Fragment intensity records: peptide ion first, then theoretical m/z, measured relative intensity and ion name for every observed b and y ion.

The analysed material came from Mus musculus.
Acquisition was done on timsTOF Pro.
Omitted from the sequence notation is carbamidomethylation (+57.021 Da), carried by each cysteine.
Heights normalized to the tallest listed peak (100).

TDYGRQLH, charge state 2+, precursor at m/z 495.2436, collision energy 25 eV
- 397.22(41) = y3+
- 553.32(100) = y4+
- 593.27(51) = b5+
- 610.34(46) = y5+
- 721.33(10) = b6+
- 773.41(50) = y6+
- 834.41(27) = b7+
- 888.43(50) = y7+

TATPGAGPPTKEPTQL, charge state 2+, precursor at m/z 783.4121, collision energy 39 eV
- 458.26(60) = y4+
- 499.25(100) = b6+
- 556.27(57) = b7+
- 587.30(47) = y5+
- 653.33(46) = b8+
- 715.40(37) = y6+
- 750.38(75) = b9+
- 816.45(40) = y7+
- 913.50(81) = y8+
- 1010.55(53) = y9+
- 1067.57(54) = y10+

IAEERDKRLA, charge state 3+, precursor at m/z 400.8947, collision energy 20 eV
- 379.74(10) = y6++
- 444.26(11) = y7++
- 487.34(13) = y4+
- 499.77(18) = b8++
- 508.78(44) = y8++
- 544.30(100) = y9++
- 602.36(12) = y5+
- 714.34(3) = b6+

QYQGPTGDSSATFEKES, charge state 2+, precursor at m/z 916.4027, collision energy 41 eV
- 363.19(51) = y3+
- 420.19(100) = b3+
- 492.23(67) = y4+
- 639.30(43) = y5+
- 675.31(63) = b6+
- 732.33(83) = b7+
- 740.35(77) = y6+
- 811.38(52) = y7+
- 847.36(57) = b8+
- 898.42(10) = y8+
- 985.45(62) = y9+
- 1100.47(49) = y10+

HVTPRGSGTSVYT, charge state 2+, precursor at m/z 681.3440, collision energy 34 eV
- 338.18(60) = b3+
- 469.23(63) = y4+
- 792.41(30) = b8+
- 893.46(68) = b9+
- 980.49(11) = b10+
- 1024.51(64) = y10+
- 1079.56(100) = b11+

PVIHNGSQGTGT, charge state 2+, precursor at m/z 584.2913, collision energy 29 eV
- 335.16(53) = y4+
- 447.27(48) = b4+
- 463.21(59) = y5+
- 561.31(36) = b5+
- 607.27(42) = y7+
- 618.34(21) = b6+
- 705.37(60) = b7+
- 721.31(100) = y8+
- 833.43(60) = b8+
- 858.37(41) = y9+
- 890.45(10) = b9+
- 971.45(73) = y10+
- 991.50(27) = b10+
- 1070.52(81) = y11+

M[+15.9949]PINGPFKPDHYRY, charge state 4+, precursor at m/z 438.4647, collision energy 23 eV
- 319.66(57) = y4++
- 338.18(67) = y2+
- 377.17(76) = y5++
- 425.70(86) = y6++
- 472.22(74) = b4+
- 489.74(71) = y7++
- 501.25(67) = y3+
- 529.24(71) = b5+
- 563.28(83) = y8++
- 611.80(83) = y9++
- 626.30(91) = b6+
- 638.30(36) = y4+
- 640.31(100) = y10++
- 697.34(74) = y11++
- 753.33(23) = y5+
- 753.88(49) = y12++
- 850.38(78) = y6+
- 978.48(26) = y7+

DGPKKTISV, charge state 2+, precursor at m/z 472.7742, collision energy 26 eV
- 398.20(17) = b4+
- 526.30(32) = b5+
- 547.34(8) = y5+
- 627.35(100) = b6+
- 675.44(36) = y6+
- 740.43(45) = b7+
- 772.49(26) = y7+
- 827.46(70) = b8+
- 829.51(17) = y8+

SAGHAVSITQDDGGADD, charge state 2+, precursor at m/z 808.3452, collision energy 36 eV
- 320.11(29) = y3+
- 377.13(79) = y4+
- 424.19(61) = b5+
- 434.15(49) = y5+
- 523.26(64) = b6+
- 549.18(75) = y6+
- 610.29(79) = b7+
- 664.21(67) = y7+
- 723.38(56) = b8+
- 792.26(44) = y8+
- 824.43(100) = b9+
- 893.31(91) = y9+
- 952.48(47) = b10+
- 1006.40(33) = y10+
- 1067.51(47) = b11+
- 1093.43(46) = y11+

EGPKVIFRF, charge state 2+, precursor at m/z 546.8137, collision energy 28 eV
- 412.22(10) = b4+
- 469.26(10) = y3+
- 511.29(25) = b5+
- 582.34(100) = y4+
- 624.37(33) = b6+
- 681.41(81) = y5+
- 809.50(32) = y6+
- 906.56(6) = y7+
- 927.54(33) = b8+

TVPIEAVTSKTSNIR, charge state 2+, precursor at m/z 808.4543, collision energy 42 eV
- 402.25(40) = y3+
- 411.26(60) = b4+
- 489.28(68) = y4+
- 540.30(50) = b5+
- 590.33(47) = y5+
- 611.34(41) = b6+
- 710.41(100) = b7+
- 718.42(39) = y6+
- 805.45(78) = y7+
- 811.46(33) = b8+
- 906.50(74) = y8+
- 1005.57(31) = y9+
- 1076.61(58) = y10+

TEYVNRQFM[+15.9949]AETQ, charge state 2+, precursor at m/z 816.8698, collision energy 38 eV
- 394.16(65) = b3+
- 448.20(94) = y4+
- 493.23(49) = b4+
- 595.24(100) = y5+
- 742.31(60) = y6+
- 763.37(60) = b6+
- 891.43(15) = b7+
- 1038.50(24) = b8+

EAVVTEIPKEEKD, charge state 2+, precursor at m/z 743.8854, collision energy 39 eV
- 300.16(50) = b3+
- 391.18(40) = y3+
- 399.22(49) = b4+
- 500.27(34) = b5+
- 520.22(31) = y4+
- 629.31(11) = b6+
- 648.32(10) = y5+
- 742.40(34) = b7+
- 745.37(100) = y6+
- 858.46(27) = y7+
- 987.50(29) = y8+
- 1088.55(37) = y9+
- 1096.59(22) = b10+

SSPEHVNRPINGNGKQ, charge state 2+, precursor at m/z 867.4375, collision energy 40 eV
- 401.17(97) = b4+
- 617.30(85) = y6+
- 637.29(100) = b6+
- 827.44(31) = y8+
- 907.44(77) = b8+
- 983.54(54) = y9+
- 1097.58(52) = y10+